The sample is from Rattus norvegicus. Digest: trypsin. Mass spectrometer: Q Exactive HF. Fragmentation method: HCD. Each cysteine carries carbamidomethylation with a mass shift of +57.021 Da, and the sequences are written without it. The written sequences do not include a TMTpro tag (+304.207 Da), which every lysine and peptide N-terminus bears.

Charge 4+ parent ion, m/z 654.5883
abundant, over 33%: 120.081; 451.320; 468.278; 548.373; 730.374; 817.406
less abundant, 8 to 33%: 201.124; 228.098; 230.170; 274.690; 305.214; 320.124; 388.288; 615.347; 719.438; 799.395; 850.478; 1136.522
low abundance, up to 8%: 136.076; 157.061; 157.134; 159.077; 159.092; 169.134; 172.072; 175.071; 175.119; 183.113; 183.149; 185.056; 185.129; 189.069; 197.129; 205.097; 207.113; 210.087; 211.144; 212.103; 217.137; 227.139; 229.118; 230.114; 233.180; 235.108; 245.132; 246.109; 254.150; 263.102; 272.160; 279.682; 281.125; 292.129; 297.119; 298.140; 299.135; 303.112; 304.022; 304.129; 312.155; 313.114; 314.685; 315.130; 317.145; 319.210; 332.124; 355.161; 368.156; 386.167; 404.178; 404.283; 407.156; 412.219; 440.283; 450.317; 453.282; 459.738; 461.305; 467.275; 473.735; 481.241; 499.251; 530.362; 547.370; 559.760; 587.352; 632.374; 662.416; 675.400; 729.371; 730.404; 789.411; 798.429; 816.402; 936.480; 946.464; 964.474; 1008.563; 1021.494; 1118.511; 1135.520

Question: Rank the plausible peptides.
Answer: YFDSFGDLSSASAIMGNPK (99%)

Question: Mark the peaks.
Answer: 120.081 = imm(F), 548.373 = y2, 730.374 = b3, 817.406 = b4, 468.278 = b1, 451.320 = y1, 1136.522 = b7, 799.395 = b4-H2O, 274.690 = y2(2+), 615.347 = b2, 305.214 = tag ion, 719.438 = y4, 228.098 = SSA-H2O internal, 320.124 = FGD internal, 850.478 = y5, 201.124 = LS internal, 440.283 = a1, 207.113 = SF-CO internal, 159.077 = SA internal, 789.411 = y13-NH3(2+), 212.103 = NP internal, 964.474 = b5, 662.416 = y3, 272.160 = SAI internal, 246.109 = SSA internal, 317.145 = SASA internal, 235.108 = SF internal, 587.352 = a2, 303.112 = MGN internal, 157.061 = SS-H2O internal, 136.076 = imm(Y), 175.071 = SS internal, 1021.494 = b6, 183.113 = LS-H2O internal, 217.137 = IM-CO internal, 205.097 = FG internal, 936.480 = a5, 407.156 = DSFG internal, 189.069 = MG internal, 157.134 = AI-CO internal, 230.114 = ASA internal, 946.464 = b5-H2O, 292.129 = SFG internal, 254.150 = SAI-H2O internal, 245.132 = IM internal, 1118.511 = b7-H2O, 172.072 = GN internal, 530.362 = y2-H2O, 263.102 = FD internal, 229.118 = DL internal, 185.129 = AI internal

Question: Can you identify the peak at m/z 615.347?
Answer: mz=615.347; ion=b2; description=the first 2 residues (YF), charge 1+

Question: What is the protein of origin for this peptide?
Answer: Hemoglobin subunit beta-1 (Hbb, P02091), residues 42 to 60 (other genes whose proteins hold it: 1).